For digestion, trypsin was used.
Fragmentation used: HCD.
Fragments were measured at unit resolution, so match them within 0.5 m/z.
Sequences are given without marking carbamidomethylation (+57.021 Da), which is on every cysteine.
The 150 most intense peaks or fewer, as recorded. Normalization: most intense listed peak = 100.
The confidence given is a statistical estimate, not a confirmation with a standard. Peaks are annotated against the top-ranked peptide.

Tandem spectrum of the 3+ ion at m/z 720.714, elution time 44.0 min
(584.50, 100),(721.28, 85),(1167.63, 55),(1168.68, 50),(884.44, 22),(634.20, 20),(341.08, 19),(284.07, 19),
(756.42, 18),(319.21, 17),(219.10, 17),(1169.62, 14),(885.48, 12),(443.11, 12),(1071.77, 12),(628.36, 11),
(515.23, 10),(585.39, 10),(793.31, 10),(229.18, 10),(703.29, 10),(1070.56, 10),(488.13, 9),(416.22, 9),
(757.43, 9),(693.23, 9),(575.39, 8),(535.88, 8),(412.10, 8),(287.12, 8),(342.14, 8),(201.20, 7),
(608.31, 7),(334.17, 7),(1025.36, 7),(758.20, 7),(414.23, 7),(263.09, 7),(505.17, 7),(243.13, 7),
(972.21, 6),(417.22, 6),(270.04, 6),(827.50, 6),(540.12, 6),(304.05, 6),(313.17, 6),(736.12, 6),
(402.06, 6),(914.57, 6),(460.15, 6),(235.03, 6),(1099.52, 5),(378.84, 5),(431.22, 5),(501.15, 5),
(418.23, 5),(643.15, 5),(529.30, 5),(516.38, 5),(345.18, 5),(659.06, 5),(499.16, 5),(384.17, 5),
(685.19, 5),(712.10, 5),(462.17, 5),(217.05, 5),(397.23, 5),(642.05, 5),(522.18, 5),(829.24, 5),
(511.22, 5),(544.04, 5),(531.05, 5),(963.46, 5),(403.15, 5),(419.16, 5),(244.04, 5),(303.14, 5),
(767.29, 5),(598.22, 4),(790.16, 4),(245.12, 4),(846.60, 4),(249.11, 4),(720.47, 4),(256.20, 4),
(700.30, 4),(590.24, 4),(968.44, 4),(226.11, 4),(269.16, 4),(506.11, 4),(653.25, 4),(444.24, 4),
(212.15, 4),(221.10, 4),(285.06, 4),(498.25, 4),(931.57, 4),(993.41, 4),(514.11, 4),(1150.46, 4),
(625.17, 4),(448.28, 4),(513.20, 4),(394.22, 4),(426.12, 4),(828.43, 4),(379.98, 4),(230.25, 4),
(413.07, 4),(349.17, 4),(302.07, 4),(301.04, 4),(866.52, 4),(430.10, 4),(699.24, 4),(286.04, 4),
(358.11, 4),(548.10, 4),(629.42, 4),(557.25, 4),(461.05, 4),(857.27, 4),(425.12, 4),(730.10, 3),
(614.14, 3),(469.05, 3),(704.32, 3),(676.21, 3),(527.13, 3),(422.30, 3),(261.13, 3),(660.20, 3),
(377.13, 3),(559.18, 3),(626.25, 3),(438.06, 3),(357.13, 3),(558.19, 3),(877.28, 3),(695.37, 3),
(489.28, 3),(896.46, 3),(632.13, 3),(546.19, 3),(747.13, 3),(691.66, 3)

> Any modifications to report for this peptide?
No modification to report.

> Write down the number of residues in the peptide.
22 residues.

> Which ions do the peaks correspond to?
303.14: y2 | 416.22: y3 | 515.23: y4 | 628.36: y5 | 756.42: y7 | 827.50: y8 | 884.44: y9 | 1070.56: y11 | 1167.63: y12 | 584.50: y12++ | 634.20: y13++ | 793.31: y16++ | 219.10: b2 | 334.17: b3 | 505.17: b5 | 703.29: b15++ | 575.39: y12-H2O++ | 488.13: b5-NH3 | 489.28: b5-NH3 M+1 | 629.42: y5 M+1 | 757.43: y7 M+1 | 885.48: y9 M+1 | 1168.68: y12 M+1

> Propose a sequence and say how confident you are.
AFDNGANGFVPGEGAGALVLKR [near certain]